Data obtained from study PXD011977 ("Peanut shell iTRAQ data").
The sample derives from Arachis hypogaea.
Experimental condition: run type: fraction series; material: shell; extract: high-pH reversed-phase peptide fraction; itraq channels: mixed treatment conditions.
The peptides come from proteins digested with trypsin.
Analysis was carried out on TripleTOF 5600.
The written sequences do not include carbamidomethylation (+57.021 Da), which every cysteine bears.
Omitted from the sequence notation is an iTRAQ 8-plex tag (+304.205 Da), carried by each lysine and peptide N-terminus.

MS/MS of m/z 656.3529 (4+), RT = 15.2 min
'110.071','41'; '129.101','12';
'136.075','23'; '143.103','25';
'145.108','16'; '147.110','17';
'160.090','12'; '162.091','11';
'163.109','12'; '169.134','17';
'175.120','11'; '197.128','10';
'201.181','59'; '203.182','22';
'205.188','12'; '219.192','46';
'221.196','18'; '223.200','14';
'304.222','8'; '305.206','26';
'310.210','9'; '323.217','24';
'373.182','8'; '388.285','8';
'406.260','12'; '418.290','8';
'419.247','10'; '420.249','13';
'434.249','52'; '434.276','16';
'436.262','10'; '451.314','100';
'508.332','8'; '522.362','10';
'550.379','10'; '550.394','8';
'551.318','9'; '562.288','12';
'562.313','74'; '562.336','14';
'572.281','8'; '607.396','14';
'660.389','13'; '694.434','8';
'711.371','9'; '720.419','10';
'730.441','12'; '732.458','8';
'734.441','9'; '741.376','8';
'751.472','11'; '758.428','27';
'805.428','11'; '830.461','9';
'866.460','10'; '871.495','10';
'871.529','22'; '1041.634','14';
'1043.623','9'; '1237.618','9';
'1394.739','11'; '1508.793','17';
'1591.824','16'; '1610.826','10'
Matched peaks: y1 +K (451.314) | y2 +V (550.379) | y3 +G (607.396) | y4 +S (694.434) | y5 +G (751.472) | b1 +E (434.249) | b2 +Q (562.313) | b4 +PV (758.428) | b5 +I (871.529) | b7 +VA (1041.634) | b10 +HSE (1394.739) | b11 +N (1508.793) | b12 2+ +T (805.428) | y5-NH3 (734.441) | b12-H2O (1591.824) | a1 (406.260) | int PV (197.128) | int PVI (310.210) | Imm-H (110.071)
Best match: EQPVIVAHSENTFDGSGVK, 99%
Chemical formula: C101[13C]14H184N30[15N]2O37 | Calculated mass: 2621.3911 Da | Mass error: -3.3 ppm | Matched intensity: 42% | Bond coverage: 13 of 18 | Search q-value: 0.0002 | Precursor neutral mass: 2621.382 Da | Residues the ladder does not order: P3-V4, V6-A7, H8-E10, F13-D14